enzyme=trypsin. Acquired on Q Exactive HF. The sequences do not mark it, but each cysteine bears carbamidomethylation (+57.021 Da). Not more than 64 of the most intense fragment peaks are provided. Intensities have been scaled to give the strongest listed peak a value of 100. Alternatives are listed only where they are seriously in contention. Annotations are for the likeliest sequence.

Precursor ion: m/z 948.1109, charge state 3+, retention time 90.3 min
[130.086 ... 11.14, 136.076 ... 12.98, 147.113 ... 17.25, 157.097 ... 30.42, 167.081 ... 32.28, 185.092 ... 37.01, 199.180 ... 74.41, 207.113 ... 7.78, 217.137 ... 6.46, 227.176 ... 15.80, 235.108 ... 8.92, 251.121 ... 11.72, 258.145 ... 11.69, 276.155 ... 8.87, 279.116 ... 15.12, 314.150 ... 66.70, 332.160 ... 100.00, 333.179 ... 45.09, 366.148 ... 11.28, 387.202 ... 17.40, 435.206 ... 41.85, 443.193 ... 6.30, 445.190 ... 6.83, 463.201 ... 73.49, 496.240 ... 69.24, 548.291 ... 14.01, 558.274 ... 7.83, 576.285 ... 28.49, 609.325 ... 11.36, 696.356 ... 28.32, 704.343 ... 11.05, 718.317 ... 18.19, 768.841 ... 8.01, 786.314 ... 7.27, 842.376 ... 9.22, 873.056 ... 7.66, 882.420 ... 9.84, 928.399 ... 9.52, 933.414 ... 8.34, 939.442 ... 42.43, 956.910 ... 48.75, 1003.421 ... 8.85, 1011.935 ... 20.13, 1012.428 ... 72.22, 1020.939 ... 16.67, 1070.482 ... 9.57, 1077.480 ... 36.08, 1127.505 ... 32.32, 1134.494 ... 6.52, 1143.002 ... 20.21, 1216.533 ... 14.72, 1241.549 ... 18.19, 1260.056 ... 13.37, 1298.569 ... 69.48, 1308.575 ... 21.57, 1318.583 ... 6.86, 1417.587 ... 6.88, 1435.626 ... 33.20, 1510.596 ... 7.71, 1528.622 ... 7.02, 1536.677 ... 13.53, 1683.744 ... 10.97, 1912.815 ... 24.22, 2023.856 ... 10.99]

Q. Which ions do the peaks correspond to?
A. 130.086 -> y1-17, 136.076 -> imm. Y, 147.113 -> y1, 157.097 -> int(PS-28), 167.081 -> int(PS-18), 185.092 -> int(PS), 199.180 -> a2, 207.113 -> int(SF-28), 227.176 -> b2, 235.108 -> int(SF), 251.121 -> int(FM-28), 258.145 -> y2-18, 276.155 -> y2, 279.116 -> int(FM), 314.150 -> int(PSF-18), 332.160 -> int(PSF), 333.179 -> y3, 366.148 -> int(SFM), 463.201 -> int(PSFM), 496.240 -> y4, 576.285 -> int(PSFMI), 609.325 -> y5, 696.356 -> y6, 704.343 -> int(PSFMIQ), 718.317 -> y14^2+, 768.841 -> y15^2+, 842.376 -> y16^2+, 882.420 -> y8, 928.399 -> y18^2+, 939.442 -> y9, 956.910 -> y19^2+, 1011.935 -> y20-18^2+, 1012.428 -> y20-17^2+, 1020.939 -> y20^2+, 1070.482 -> y10, 1077.480 -> y21^2+, 1127.505 -> y11, 1134.494 -> y22-17^2+, 1143.002 -> y22^2+, 1216.533 -> y23^2+, 1241.549 -> y12, 1260.056 -> y24^2+, 1298.569 -> y13, 1308.575 -> y25^2+, 1435.626 -> y14, 1536.677 -> y15, 1683.744 -> y16, 1912.815 -> y19, 2023.856 -> y20-17

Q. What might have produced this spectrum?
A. IIPSFMIQGGDFTHGNGMGGESIYGEK 99%